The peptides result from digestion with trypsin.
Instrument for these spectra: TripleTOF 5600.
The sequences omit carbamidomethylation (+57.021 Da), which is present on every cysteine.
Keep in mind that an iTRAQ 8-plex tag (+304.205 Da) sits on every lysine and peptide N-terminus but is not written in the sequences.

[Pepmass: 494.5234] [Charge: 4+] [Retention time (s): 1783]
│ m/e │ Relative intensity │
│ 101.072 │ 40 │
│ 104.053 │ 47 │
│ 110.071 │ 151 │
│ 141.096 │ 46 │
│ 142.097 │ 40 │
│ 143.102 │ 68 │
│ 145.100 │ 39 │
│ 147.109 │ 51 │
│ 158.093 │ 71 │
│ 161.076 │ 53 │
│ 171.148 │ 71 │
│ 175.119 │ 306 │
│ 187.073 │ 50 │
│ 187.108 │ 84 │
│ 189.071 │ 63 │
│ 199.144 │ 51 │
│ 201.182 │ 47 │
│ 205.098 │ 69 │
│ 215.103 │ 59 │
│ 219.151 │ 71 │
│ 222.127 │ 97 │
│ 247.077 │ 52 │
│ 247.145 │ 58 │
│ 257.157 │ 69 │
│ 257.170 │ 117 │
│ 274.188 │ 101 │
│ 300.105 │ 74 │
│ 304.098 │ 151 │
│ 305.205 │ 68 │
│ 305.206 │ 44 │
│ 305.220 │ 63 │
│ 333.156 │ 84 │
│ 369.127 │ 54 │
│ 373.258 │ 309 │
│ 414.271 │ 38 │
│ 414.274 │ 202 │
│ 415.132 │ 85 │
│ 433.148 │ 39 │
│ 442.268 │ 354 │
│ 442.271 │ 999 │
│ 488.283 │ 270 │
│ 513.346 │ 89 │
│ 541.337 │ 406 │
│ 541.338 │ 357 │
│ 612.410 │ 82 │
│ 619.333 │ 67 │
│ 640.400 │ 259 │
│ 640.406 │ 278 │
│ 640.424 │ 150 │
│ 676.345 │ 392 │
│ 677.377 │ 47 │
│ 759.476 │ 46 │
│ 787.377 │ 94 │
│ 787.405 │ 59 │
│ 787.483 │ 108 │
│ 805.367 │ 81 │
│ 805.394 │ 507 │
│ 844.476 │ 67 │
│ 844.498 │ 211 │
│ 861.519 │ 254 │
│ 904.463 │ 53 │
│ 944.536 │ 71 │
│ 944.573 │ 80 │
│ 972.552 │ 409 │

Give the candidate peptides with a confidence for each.
HVVFGQVVEGMDVVR
Reliability: almost certain, 99%

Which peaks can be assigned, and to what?
175.119 -> y1; 274.188 -> y2; 373.258 -> y3; 488.283 -> y4; 619.333 -> y5; 676.345 -> y6; 805.394 -> y7; 904.463 -> y8; 442.271 -> b1; 541.338 -> b2; 640.406 -> b3; 787.483 -> b4; 844.498 -> b5; 972.552 -> b6; 158.093 -> y1-NH3; 257.157 -> y2-NH3; 787.377 -> y7-H2O; 414.274 -> a1; 513.346 -> a2; 612.410 -> a3; 161.076 -> int. GM-CO; 171.148 -> int. VV-CO; 187.073 -> int. EG; 187.108 -> int. DV-CO; 189.071 -> int. GM; 199.144 -> int. VV; 205.098 -> int. FG; 215.103 -> int. DV; 219.151 -> int. VF-CO; 247.077 -> int. MD; 247.145 -> int. VF; 304.098 -> int. GMD; 333.156 -> int. FGQ; 101.072 -> imm. Q; 104.053 -> imm. M; 110.071 -> imm. H

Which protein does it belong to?
Peptidyl-prolyl cis-trans isomerase (Ahy_A09g041385, A0A445BCL3), residues 133 to 147.

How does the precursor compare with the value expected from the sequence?
The mass error is -0.9 ppm, as the calculated m/z is 494.5239.

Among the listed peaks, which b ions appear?
b1, b2, b3, b4, b5 and b6.